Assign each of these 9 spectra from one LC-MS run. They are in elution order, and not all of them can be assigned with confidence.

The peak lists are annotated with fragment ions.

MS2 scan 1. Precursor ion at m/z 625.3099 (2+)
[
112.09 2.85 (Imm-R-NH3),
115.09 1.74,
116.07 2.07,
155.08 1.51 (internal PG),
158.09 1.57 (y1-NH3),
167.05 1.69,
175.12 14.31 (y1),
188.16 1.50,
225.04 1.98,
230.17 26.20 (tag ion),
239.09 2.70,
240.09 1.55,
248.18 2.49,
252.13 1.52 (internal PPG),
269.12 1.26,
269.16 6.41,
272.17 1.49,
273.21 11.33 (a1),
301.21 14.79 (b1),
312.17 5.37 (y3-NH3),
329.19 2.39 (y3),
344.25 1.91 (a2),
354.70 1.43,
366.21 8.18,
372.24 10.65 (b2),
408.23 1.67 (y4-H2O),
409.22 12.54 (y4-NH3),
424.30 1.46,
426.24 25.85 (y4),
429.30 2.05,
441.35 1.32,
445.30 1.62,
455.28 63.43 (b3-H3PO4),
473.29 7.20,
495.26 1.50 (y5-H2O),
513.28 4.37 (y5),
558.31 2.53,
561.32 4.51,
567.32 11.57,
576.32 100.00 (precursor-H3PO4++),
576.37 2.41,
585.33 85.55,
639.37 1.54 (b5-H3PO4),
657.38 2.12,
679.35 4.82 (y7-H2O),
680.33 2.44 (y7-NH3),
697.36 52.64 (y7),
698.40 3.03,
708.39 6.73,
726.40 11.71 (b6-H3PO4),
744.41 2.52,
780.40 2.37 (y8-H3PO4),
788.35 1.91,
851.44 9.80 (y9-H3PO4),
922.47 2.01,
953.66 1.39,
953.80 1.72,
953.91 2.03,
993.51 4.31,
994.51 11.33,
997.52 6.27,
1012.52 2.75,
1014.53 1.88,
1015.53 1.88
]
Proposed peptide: (+229.16)-AAT(+79.97)PSSPPGR
Reliability: confident
Neutral mass: 1248.605 Da
Order taken from the database: P4-S5, P8-G9

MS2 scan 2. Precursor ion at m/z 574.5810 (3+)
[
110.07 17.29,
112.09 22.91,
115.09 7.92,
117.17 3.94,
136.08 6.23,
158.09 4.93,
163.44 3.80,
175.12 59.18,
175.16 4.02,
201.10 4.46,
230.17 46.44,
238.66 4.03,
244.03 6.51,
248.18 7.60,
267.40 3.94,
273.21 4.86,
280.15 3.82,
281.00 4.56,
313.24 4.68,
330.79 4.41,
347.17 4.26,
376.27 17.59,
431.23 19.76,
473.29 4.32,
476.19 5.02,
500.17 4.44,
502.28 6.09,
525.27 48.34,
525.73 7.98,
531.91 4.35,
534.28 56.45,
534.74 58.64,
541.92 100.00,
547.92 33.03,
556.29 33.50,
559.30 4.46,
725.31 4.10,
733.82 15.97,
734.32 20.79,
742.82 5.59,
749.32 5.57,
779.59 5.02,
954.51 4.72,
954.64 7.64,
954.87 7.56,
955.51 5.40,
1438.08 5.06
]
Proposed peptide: unassigned
Neutral mass: 1720.721 Da

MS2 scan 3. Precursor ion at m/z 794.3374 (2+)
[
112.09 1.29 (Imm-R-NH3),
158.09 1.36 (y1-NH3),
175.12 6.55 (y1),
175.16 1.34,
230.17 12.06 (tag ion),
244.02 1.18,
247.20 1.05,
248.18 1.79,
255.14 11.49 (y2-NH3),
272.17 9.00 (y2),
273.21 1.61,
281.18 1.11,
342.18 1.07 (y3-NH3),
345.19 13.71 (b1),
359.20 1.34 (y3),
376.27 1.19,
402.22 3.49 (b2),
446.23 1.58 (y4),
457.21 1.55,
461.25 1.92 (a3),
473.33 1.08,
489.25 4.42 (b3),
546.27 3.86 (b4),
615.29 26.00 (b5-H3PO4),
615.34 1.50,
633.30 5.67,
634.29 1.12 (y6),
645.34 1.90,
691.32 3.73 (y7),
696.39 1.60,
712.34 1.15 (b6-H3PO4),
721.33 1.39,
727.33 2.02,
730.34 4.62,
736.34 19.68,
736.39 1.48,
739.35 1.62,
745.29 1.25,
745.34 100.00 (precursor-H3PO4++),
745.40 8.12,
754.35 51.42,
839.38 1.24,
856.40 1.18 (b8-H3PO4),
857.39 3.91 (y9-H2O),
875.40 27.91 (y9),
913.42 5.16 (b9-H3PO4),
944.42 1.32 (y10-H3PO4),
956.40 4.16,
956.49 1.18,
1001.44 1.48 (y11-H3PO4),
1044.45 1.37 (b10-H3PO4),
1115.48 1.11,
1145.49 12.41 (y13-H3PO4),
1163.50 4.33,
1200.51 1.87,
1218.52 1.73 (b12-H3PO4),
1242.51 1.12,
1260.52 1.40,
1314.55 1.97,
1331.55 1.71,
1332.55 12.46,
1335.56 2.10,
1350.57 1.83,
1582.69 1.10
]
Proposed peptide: (+229.16)-DGSGS(+79.97)PSGGMSSPR
Reliability: fairly confident
Competing matches: (+229.16)-DGSGSPS(+79.97)GGMSSPR, doubtful
The peaks do not settle the modification site.
Neutral mass: 1586.660 Da
Order taken from the database: P6-S7, G9-M10

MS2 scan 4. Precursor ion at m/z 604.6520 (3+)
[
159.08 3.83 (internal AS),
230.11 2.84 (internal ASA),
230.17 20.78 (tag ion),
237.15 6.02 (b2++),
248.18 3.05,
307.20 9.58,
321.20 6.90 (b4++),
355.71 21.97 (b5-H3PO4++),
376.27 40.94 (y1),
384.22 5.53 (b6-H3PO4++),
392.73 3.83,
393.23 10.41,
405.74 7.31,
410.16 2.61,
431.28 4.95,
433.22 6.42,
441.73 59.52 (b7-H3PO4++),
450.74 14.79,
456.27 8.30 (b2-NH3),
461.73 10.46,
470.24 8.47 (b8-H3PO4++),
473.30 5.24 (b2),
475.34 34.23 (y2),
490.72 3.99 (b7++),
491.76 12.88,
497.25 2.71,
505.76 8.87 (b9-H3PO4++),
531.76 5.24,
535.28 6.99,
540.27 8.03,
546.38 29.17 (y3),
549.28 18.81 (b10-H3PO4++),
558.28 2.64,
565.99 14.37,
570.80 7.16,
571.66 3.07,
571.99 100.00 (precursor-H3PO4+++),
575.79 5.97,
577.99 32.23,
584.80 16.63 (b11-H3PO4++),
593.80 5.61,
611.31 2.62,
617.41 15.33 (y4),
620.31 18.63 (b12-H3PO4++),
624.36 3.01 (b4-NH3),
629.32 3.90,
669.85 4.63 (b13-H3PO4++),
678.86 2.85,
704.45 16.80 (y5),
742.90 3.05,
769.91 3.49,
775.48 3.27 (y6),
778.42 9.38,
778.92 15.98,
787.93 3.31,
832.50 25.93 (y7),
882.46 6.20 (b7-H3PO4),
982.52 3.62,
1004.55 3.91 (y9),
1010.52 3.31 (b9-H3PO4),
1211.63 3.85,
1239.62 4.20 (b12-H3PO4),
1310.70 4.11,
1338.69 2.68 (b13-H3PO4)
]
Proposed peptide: (+229.16)-SRPAS(+79.97)GDGASAAVK(+229.16)
Reliability: confident
Neutral mass: 1810.934 Da
Order taken from the database: S1-R2, P3-A4, G6-D7

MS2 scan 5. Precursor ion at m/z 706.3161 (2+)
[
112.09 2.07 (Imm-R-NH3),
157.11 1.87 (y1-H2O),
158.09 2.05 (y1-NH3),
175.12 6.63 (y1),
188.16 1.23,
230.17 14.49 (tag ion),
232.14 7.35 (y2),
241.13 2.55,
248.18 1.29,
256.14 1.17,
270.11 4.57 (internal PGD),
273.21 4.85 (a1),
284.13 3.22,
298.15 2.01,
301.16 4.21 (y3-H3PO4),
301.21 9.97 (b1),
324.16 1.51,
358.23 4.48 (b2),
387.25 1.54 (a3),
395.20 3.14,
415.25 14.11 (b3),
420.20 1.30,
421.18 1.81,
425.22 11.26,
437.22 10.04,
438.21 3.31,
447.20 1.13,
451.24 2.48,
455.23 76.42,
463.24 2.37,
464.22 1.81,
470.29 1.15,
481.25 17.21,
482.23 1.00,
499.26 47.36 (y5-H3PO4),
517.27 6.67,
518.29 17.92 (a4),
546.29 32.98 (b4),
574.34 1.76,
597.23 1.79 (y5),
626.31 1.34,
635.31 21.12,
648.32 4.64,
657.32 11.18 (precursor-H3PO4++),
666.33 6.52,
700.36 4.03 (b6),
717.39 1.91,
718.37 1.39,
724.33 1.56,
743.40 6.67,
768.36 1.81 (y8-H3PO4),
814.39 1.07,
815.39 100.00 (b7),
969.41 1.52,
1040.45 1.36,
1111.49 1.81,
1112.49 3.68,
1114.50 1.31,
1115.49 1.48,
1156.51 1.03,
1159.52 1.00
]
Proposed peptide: (+229.16)-AGGMPGDPTS(+79.97)GR
Reliability: fairly confident
Competing matches: (+229.16)-AGGMPGDPT(+79.97)SGR, doubtful
The peaks do not settle the modification site.
Neutral mass: 1410.618 Da
Order taken from the database: P5-G6, P8-S10

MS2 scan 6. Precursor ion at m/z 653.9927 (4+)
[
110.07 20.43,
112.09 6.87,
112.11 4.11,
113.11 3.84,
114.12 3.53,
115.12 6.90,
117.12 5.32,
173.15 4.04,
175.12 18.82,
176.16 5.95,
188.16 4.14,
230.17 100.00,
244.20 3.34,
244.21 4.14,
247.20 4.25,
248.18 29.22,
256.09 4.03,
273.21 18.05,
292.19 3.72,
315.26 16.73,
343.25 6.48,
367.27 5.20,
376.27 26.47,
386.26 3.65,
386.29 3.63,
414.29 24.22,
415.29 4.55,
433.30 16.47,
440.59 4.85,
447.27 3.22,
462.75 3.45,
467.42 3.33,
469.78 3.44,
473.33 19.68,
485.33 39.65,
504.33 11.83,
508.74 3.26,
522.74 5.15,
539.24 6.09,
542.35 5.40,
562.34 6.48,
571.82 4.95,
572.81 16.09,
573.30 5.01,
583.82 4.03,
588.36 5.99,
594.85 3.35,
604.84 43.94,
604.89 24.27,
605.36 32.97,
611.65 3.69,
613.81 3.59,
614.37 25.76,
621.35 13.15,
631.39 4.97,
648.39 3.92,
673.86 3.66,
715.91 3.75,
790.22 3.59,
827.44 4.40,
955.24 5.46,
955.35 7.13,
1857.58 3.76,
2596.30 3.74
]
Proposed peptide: unidentified
Neutral mass: 2611.942 Da

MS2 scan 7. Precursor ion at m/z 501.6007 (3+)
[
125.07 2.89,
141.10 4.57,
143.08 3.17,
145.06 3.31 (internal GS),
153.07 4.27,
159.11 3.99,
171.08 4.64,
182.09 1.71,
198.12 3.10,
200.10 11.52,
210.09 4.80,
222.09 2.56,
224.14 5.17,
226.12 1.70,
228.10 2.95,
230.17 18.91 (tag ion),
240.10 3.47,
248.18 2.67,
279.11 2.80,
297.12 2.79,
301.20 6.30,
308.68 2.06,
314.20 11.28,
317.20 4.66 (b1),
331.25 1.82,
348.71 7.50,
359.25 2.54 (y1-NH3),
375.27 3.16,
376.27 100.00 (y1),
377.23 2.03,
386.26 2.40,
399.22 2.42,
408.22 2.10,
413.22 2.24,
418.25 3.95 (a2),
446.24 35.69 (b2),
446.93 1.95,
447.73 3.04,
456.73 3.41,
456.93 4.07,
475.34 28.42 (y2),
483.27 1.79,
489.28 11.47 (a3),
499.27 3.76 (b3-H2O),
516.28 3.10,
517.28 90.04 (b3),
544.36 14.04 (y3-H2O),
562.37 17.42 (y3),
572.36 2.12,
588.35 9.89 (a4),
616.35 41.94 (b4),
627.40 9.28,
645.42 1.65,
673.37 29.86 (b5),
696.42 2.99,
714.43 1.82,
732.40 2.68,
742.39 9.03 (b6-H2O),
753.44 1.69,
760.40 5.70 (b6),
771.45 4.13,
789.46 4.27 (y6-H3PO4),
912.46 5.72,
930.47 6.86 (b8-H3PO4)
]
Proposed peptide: (+229.16)-SEAVGST(+79.97)SVK(+229.16)
Reliability: tentative
Competing matches: (+229.16)-SEAVGSTS(+79.97)VK(+229.16), doubtful; (+229.16)-SEAVGS(+79.97)TSVK(+229.16), doubtful
The peaks do not settle the modification site.
Neutral mass: 1501.780 Da

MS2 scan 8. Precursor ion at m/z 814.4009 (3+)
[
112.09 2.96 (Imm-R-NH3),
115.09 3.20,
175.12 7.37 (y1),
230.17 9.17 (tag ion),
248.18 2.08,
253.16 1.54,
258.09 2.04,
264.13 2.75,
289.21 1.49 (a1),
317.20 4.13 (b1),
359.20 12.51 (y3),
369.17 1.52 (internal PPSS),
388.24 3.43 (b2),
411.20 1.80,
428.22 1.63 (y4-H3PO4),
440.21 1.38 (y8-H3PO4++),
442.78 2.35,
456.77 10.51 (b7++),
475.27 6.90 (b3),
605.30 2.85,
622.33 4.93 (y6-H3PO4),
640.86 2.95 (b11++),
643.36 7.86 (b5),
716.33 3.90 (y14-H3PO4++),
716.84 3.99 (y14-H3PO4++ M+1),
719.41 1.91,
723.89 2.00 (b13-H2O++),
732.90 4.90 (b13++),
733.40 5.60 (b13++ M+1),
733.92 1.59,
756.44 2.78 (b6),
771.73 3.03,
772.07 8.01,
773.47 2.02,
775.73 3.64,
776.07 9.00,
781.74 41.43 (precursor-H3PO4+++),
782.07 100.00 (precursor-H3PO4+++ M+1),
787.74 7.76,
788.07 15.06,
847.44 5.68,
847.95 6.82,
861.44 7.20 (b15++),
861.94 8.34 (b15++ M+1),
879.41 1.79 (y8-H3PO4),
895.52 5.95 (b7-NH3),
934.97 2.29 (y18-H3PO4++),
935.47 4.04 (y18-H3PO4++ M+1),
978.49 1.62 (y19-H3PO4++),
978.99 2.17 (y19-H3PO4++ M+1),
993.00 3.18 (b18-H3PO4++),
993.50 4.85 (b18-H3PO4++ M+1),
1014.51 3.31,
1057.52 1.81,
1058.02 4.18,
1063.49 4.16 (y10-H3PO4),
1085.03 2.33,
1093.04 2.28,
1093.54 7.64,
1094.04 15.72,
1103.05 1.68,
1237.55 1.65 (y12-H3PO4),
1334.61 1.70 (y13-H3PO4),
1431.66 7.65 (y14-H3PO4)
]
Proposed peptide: (+229.16)-SASPALRPPSSPSPC(+57.02)PPS(+79.97)PSR
Reliability: confident
Neutral mass: 2440.181 Da
Order taken from the database: P4-A5, P8-S11, P12-S13, P14-C15, P16-S18, P19-S20

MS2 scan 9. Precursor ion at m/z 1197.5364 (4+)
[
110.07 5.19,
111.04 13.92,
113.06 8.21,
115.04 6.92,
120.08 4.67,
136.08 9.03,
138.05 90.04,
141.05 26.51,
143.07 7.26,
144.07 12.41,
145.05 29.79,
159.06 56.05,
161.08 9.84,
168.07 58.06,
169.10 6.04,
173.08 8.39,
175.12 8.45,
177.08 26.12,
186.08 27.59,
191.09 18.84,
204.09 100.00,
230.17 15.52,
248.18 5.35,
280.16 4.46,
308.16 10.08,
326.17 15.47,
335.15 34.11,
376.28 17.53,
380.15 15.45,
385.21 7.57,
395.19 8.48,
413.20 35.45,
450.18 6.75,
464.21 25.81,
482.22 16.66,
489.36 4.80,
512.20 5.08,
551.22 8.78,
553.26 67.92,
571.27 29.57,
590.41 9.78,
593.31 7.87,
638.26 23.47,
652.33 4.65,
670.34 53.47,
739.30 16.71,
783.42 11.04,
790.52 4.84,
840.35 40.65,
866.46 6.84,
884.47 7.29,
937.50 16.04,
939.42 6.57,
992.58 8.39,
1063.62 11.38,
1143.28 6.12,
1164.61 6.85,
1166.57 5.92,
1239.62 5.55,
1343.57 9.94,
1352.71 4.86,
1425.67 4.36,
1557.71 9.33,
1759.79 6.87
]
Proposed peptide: none found
Neutral mass: 4786.116 Da

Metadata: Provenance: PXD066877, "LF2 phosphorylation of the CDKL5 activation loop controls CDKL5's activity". This one is from Chlamydomonas reinhardtii. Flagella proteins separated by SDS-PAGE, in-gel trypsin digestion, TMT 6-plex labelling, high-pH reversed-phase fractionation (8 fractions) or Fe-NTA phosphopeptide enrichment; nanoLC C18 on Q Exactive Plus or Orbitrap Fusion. Conditions of this sample: method: TMT 6-plex, Q Exactive Plus. The protease here was trypsin. Fragmentation | HCD.